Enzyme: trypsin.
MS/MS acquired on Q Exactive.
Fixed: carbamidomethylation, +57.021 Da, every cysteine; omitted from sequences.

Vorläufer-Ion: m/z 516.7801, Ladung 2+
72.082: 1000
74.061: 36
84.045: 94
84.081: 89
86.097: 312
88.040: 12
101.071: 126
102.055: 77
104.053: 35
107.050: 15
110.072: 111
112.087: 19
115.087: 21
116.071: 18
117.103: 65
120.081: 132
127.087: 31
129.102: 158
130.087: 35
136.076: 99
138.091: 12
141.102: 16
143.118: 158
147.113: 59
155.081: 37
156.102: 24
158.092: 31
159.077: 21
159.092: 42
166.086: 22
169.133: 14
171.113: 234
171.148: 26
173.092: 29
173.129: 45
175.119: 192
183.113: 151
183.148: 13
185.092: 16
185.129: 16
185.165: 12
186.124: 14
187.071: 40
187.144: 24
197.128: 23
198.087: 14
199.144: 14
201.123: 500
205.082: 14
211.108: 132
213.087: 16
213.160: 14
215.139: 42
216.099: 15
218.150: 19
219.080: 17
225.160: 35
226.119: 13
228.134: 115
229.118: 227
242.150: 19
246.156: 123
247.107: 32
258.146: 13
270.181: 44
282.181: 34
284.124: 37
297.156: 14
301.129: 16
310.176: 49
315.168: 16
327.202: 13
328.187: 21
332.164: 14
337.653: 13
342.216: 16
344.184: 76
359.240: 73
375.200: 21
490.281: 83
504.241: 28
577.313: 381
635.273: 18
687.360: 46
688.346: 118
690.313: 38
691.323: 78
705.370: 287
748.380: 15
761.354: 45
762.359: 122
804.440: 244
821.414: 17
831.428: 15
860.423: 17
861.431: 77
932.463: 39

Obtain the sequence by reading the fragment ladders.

The neutral mass is 1031.546 Da for the 2+ precursor at m/z 516.7801.

Take water plus a proton (19.018) as the start and read the y series from the C-terminus:
y1 175.119: +156.101 = R
y2 246.156: +71.037 = A
y3 359.240: +113.084 = L/I
y4 490.281: +131.041 = M
y5 577.313: +87.032 = S
y6 705.370: +128.057 = Q
y7 804.440: +99.070 = V
MH+ - last y ion: 228.11 = a gap that fits D + L/I, or E + V, or M + P (order open)

b fragments, read from the N-terminus, starting with one proton (1.007):
b2 229.118: +228.111 = a gap that fits D + L/I, or E + V, or M + P (order open)
b3 328.187: +99.069 = V

Together the steps give {228.111}VQSMLAR, with each open stretch written as its mass. L stands for leucine or isoleucine, which have the same mass.

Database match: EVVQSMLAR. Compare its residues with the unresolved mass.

228.111: EV, 228.111 by calculation
The peptide's calculated mass is 1031.543 Da.

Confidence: 99%
What each peak is:
175.119  y1
246.156  y2
359.240  y3
490.281  y4
577.313  y5
705.370  y6
804.440  y7
229.118  b2
328.187  b3
158.092  y1-NH3
342.216  y3-NH3
687.360  y6-H2O
688.346  y6-NH3
344.184  y6-H2O 2+
211.108  b2-H2O
310.176  b3-H2O
102.055  a1
201.123  a2
171.148  VV-CO internal
185.129  LA internal
198.087  QS-H2O internal
199.144  VV internal
216.099  QS internal
219.080  SM internal
228.134  VQ internal
297.156  VQS-H2O internal
315.168  VQS internal
327.202  VVQ internal
332.164  SML internal
72.082  V immonium
84.045  E-H2O immonium
86.097  L/I immonium
101.071  Q immonium
104.053  M immonium
112.087  R-NH3 immonium